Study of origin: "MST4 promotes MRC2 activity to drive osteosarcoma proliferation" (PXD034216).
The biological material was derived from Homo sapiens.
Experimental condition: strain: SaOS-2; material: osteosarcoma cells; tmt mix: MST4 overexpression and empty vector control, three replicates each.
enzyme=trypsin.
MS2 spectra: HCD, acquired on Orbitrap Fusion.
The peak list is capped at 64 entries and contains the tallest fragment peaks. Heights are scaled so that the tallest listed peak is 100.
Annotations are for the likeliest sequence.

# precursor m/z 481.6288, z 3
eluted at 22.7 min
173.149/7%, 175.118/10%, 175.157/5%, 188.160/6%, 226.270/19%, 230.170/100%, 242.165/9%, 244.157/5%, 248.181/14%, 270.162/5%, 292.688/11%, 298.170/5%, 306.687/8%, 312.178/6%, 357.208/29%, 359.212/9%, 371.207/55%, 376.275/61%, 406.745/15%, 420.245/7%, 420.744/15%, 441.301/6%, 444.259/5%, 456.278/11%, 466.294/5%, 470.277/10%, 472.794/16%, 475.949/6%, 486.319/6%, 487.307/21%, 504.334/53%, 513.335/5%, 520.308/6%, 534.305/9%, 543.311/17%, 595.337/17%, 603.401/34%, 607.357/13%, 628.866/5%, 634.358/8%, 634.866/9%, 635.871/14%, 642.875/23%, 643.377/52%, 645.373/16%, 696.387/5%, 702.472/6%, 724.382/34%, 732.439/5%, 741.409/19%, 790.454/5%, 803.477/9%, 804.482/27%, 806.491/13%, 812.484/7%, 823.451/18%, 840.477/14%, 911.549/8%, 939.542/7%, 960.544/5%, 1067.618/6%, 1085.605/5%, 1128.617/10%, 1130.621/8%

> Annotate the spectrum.
m/z 376.275: y1 +K(+229.16)
m/z 504.334: y2 +Q
m/z 603.401: y3 +V
m/z 702.472: y4 +V
m/z 960.544: y6 +EE
m/z 242.165: b2^2 +(+229.16)-PR
m/z 306.687: b3^2 +E
m/z 741.409: b4 +E
m/z 371.207: b4^2
m/z 840.477: b5 +V
m/z 420.744: b5^2
m/z 939.542: b6 +V
m/z 470.277: b6^2
m/z 534.305: b7^2 +Q
m/z 487.307: y2-NH3
m/z 244.157: y2-NH3^2
m/z 466.294: b2-NH3
m/z 595.337: b3-NH3
m/z 298.170: b3-NH3^2
m/z 724.382: b4-NH3
m/z 823.451: b5-NH3
m/z 812.484: a5
m/z 911.549: a6
m/z 475.949: prec-NH3^3
m/z 230.170: intact tag

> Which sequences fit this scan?
(+229.16)-PREEVVQK(+229.16), very strong, 99%

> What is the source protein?
Eukaryotic translation initiation factor 4H (EIF4H, Q15056), residues 238 to 245.

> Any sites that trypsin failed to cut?
Yes, 1: after R2.

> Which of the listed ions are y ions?
y1, y2, y3, y4 and y6.